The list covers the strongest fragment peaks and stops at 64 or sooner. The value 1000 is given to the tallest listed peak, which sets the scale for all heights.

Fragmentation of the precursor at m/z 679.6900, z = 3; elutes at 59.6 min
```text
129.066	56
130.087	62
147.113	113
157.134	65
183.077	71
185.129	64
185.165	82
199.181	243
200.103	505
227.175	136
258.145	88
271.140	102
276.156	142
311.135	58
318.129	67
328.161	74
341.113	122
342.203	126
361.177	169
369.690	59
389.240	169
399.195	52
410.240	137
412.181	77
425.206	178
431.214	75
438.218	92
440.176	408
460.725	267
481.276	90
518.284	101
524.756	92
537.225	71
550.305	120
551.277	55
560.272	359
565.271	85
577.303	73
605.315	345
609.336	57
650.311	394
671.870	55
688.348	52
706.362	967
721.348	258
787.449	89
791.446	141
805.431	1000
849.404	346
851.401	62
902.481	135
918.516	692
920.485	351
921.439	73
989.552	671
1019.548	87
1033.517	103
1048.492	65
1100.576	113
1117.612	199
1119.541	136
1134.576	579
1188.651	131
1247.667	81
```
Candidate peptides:
#1 (carb)-C(cam)HVPLAQAQALVTSELEK | 0.90
PTMs: carbamylation on the N-terminus and carbamidomethylation on C1 | Molecular formula: C87H145N25O29S | Calculated mass: 2036.0361 Da | Precursor mass error: +5.9 ppm | Bond coverage: 15 of 17 | Source protein: Protein FAM136A (FAM136A, Q96C01) | Residues: 57-74 | Order not fixed by the main ion series: C1-V3
Labelled peaks: 805.431 is y7, 706.362 is y6, 918.516 is y8, 989.552 is y9, 200.103 is internal-AQ, 440.176 is b3, 650.311 is b5, 560.272 is b10 2+, 849.404 is b7, 605.315 is y5, 460.725 is b8 2+, 721.348 is b6, 1117.612 is y10, 425.206 is b7 2+, 361.177 is b6 2+, 389.240 is y3, 276.156 is y2, 410.240 is internal-PLAQ, 1119.541 is b10, 1188.651 is y11, 550.305 is y10-H2O 2+, 1100.576 is y10-NH3, 147.113 is y1, 271.140 is internal-AQA, 518.284 is y4, 524.756 is b9 2+, 481.276 is internal-PLAQA, 258.145 is y2-H2O, 412.181 is a3, 431.214 is internal-TSEL, 328.161 is internal-QAQ, 537.225 is b4, 318.129 is internal-TSE, 1048.492 is b9, 157.134 is internal-LA-CO, 185.129 is internal-LA, 130.087 is y1-NH3, 609.336 is internal-PLAQAQ, 688.348 is y6-H2O

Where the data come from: Derived from Homo sapiens. Proteolysis was carried out with trypsin. Fragmentation | HCD.